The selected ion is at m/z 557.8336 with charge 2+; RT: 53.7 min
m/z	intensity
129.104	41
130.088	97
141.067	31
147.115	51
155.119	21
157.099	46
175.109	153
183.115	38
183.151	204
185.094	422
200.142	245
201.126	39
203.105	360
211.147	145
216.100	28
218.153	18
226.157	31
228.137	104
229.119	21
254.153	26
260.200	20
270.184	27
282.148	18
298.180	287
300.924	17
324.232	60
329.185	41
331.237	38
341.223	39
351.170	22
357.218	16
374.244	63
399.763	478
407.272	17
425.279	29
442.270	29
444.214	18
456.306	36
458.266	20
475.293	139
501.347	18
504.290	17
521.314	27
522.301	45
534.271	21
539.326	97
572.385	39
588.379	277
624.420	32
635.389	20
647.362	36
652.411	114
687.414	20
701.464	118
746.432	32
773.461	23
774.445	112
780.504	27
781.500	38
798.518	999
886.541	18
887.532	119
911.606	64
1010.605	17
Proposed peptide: NLLSN[Deamidated]AGILAK
Confidence: probable
PTMs: deamidation on N5; Elemental formula: C49H87N13O16; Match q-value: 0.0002; Source protein: Small ribosomal subunit protein bS16 (rpsP, A0A9Q3XUV9); Location: 72-82; Organism: Leuconostoc gasicomitatum; Neutral mass: 1113.653 Da
Peak annotations:
- y1-H2O, 129.104
- y1-NH3, 130.088
- y1, 147.115
- a2, 200.142
- y2-NH3, 201.126
- y2, 218.153
- b2, 228.137
- y3, 331.237
- b3, 341.223
- y5, 501.347
- y6, 572.385
- y7, 687.414
- y8, 774.445
- y9, 887.532

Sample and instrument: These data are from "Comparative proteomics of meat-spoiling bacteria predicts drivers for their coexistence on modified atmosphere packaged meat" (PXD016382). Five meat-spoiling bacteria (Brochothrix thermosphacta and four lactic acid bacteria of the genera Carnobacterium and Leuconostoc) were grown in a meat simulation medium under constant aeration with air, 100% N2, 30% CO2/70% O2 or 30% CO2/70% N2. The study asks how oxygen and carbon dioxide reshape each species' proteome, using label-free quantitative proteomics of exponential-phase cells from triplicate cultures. Sample conditions: material: bacterial cells; medium: meat simulation medium; time: exponential growth phase. Peptides were generated by digestion with trypsin. Fragmentation by HCD; spectra measured on Q Exactive HF-X.